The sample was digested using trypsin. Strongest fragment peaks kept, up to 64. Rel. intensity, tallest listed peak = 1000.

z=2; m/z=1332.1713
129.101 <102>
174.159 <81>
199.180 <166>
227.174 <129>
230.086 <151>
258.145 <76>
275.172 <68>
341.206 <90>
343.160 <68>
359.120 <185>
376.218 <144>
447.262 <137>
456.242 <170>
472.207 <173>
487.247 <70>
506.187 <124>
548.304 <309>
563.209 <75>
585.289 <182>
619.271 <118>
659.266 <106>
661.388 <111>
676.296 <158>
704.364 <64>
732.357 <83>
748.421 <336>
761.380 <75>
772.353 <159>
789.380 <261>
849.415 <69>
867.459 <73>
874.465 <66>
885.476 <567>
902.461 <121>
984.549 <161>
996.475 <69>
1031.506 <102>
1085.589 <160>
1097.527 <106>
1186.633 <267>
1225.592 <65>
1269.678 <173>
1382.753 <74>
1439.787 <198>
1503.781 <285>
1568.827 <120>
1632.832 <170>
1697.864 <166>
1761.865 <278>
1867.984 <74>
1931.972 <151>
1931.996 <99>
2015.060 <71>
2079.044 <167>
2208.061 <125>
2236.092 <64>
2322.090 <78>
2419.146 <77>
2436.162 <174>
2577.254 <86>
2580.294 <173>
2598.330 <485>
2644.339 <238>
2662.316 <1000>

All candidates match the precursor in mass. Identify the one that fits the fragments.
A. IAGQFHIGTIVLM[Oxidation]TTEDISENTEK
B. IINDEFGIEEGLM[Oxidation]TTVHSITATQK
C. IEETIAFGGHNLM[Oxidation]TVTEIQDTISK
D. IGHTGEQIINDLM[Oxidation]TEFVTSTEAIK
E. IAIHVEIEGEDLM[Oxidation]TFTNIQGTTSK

Option B. Matches among the b and y ions: 0 for A, 23 for B, 0 for C, 0 for D and 0 for E.

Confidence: 0.99
Peak assignments: {"129.10": "y1-H2O", "199.18": "a2", "227.17": "b2", "258.15": "y2-NH3", "275.17": "y2", "343.16": "int(IND)", "359.12": "int(NDE)", "376.22": "y3", "447.26": "y4", "456.24": "b4", "472.21": "int(INDE)", "506.19": "int(NDEF)", "548.30": "y5", "585.29": "b5", "661.39": "y6", "704.36": "a6", "732.36": "b6", "748.42": "y7", "761.38": "a7", "772.35": "b7-NH3", "789.38": "b7", "867.46": "y8-H2O", "874.47": "a8", "885.48": "y8", "902.46": "b8", "984.55": "y9", "1031.51": "b9", "1085.59": "y10", "1186.63": "y11", "1269.68": "y12-CH4SO", "1439.79": "y14-CH4SO", "1503.78": "y14", "1568.83": "y15-CH4SO", "1632.83": "y15", "1697.86": "y16-CH4SO", "1761.87": "y16", "1867.98": "y18-CH4SO", "1931.97": "y18", "2079.04": "y19", "2208.06": "y20", "2419.15": "y22-H2O"}